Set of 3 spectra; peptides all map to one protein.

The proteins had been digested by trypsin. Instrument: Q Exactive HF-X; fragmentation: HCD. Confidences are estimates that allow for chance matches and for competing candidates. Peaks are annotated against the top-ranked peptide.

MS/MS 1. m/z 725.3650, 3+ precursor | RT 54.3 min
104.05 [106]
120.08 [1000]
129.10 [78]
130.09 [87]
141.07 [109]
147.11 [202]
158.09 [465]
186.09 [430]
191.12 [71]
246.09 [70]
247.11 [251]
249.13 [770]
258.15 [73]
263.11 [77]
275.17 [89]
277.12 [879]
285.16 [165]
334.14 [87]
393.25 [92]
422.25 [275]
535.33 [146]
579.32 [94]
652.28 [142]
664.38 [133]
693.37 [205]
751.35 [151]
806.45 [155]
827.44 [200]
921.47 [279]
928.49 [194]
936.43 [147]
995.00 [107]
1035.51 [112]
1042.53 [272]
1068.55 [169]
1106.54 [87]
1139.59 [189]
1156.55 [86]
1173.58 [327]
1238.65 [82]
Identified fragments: y1 +K = 147.11, y3 +FV = 393.25, y5 +AD = 579.32, y6 +N = 693.37, y7 +L = 806.45, y8 +D = 921.47, y9 +F = 1068.55, y10 +A = 1139.59, y11 +V = 1238.65, y18^2 = 995.00, b2 +NA = 186.09, b3 +V = 285.16, b9 = 936.43, b10 +V = 1035.51, b11 +A = 1106.54, y1-H2O = 129.10, y1-NH3 = 130.09, a2 = 158.09, FD internal = 263.11, AFD internal = 334.14, imm(F) = 120.08
Peptide call: NAVDNGHEVVAFDLNADFVK
Confidence in the match: 99%
Also possible: n/a
Probable co-eluting peptide: FEMNTYEIFQK, charge 2, m/z 725.35; its peaks: y2 = 275.17, b2 = 277.12, y3 = 422.25, y4 = 535.33, y5 = 664.38, y6 = 827.44, y7 = 928.49, y8 = 1042.53, y9 = 1173.58

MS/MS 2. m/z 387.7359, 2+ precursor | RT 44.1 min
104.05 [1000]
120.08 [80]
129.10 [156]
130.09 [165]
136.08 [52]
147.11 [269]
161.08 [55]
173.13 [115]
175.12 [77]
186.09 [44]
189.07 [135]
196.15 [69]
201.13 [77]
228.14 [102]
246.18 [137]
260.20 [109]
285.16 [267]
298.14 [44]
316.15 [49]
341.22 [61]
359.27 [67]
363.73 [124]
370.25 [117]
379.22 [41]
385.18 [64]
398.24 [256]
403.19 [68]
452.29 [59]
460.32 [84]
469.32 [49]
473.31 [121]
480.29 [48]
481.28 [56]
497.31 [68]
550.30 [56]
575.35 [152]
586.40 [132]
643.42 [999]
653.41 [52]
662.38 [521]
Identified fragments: y1 +K = 147.11, y2 +V = 246.18, y3 +L = 359.27, y4 +N = 473.31, y5 +L = 586.40, y6 +G = 643.42, b2 +MG = 189.07, y1-H2O = 129.10, y1-NH3 = 130.09, a2 = 161.08, precursor-NH3^2 = 379.22, LN internal = 228.14, GLN internal = 285.16, LNL internal = 341.22, GLNL internal = 398.24, imm(M) = 104.05
Peptide call: MGLNLVK
Confidence in the match: 99%
Also possible: n/a

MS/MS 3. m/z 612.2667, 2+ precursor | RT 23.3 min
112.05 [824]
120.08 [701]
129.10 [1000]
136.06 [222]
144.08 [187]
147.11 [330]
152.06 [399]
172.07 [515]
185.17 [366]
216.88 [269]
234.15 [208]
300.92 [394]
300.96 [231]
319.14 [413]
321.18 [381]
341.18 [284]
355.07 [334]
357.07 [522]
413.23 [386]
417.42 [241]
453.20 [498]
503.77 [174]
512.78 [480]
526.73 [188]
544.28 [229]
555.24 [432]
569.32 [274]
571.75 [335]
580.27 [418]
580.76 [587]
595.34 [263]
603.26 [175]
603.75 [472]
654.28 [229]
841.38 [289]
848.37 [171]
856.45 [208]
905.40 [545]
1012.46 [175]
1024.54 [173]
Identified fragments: y1 +K = 147.11, y2 +S = 234.15, y3 +S = 321.18, y6 +AM(ox)D = 654.28, y8 +GH = 848.37, y9 +G = 905.40, y9^2 = 453.20, y10^2 +F = 526.73, y11^2 +G = 555.24, b2 +NG = 172.07, b3 +F = 319.14, y1-H2O = 129.10, a2 = 144.08, precursor-CH4SO^2 = 580.27, precursor-H2O^2 = 603.26, precursor-NH3^2 = 603.75, imm(F) = 120.08
Peptide call: NGFGGHAM(ox)DSSK
Confidence in the match: 99%
Also possible: n/a

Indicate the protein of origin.
Decarboxylating 6-phosphogluconate dehydrogenase (gnd, A0AB35G114, Leuconostoc gelidum).

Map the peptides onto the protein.
MGLNLVK (11-17), NAVDNGHEVVAFDLNADFVK (18-37), NGFGGHAMDSSK (291-302).

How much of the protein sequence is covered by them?
13% coverage, from 39 of 302 residues.